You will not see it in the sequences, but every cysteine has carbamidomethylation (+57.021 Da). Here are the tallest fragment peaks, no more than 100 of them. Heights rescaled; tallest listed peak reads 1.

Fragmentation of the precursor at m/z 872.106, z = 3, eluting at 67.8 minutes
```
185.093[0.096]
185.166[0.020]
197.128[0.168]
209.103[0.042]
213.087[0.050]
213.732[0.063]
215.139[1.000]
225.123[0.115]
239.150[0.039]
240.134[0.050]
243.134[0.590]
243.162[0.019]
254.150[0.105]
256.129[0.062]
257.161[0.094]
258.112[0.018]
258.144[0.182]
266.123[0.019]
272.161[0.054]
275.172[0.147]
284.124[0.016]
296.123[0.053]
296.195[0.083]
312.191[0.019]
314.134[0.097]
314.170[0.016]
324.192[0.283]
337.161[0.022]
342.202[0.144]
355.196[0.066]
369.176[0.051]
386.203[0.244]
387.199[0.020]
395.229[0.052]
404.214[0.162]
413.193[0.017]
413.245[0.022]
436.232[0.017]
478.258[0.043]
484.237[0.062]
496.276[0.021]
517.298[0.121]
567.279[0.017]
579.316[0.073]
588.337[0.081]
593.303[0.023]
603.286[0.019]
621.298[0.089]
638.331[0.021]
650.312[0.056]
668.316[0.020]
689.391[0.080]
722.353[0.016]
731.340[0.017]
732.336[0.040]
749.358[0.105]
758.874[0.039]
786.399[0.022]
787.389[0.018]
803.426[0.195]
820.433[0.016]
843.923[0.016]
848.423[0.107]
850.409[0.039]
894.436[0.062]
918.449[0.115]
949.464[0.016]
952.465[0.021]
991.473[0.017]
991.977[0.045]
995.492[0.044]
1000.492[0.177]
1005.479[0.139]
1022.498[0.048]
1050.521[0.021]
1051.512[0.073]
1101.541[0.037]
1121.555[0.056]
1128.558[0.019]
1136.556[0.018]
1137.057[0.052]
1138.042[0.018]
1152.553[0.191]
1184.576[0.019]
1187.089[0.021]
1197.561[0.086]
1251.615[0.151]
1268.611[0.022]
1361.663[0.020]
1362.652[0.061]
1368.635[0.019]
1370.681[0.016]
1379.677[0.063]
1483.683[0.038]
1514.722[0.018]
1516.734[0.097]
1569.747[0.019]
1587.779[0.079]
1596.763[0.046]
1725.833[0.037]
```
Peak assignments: 275.172 -> y2 +QK, 404.214 -> y3 +E, 517.298 -> y4 +I, 588.337 -> y5 +A, 689.391 -> y6 +T, 803.426 -> y7 +N, 918.449 -> y8 +N[+0.9840], 1005.479 -> y9 +S, 1152.553 -> y10 +F, 1251.615 -> y11 +V, 1379.677 -> y12 +Q, 1516.734 -> y13 +H, 758.874 -> y13²⁺, 1587.779 -> y14 +A, 843.923 -> y15²⁺ +V, 894.436 -> y16²⁺ +T, 1000.492 -> y18²⁺ +PD, 1101.541 -> y20²⁺ +TT, 1137.057 -> y21²⁺ +A, 243.134 -> b2 +EI, 342.202 -> b3 +V, 413.245 -> b4 +A, 257.161 -> y2-H2O, 258.144 -> y2-NH3, 386.203 -> y3-H2O, 786.399 -> y7-NH3, 1361.663 -> y12-H2O, 1362.652 -> y12-NH3, 1569.747 -> y14-H2O, 991.473 -> y18-H2O²⁺, 991.977 -> y18-NH3²⁺, 1128.558 -> y21-NH3²⁺, 225.123 -> b2-H2O, 324.192 -> b3-H2O, 395.229 -> b4-H2O, 496.276 -> b5-H2O, 215.139 -> a2, 185.093 -> internal PD-CO, 209.103 -> internal AH, 213.087 -> internal PD, 254.150 -> internal VAT-H2O, 266.123 -> internal HQ, 272.161 -> internal VAT, 296.123 -> internal TPD-H2O, 314.134 -> internal TPD, 314.170 -> internal AIE, 337.161 -> internal AHQ, 436.232 -> internal VAHQ, 484.237 -> internal PDTVA, 621.298 -> internal PDTVAH
Call: EIVATTPDTVAHQVFSN[+0.9840]NTAIEQK, 95%
Molecular formula: C113H180N30O41
Matched intensity: 74%
Cleavages seen: 19 of 23
Measured neutral mass: 2613.296 Da

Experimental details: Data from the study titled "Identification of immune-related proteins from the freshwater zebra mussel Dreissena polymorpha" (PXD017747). Taxon: Dreissena polymorpha. The proteins underwent trypsin digestion. Acquisition was done on Q Exactive HF.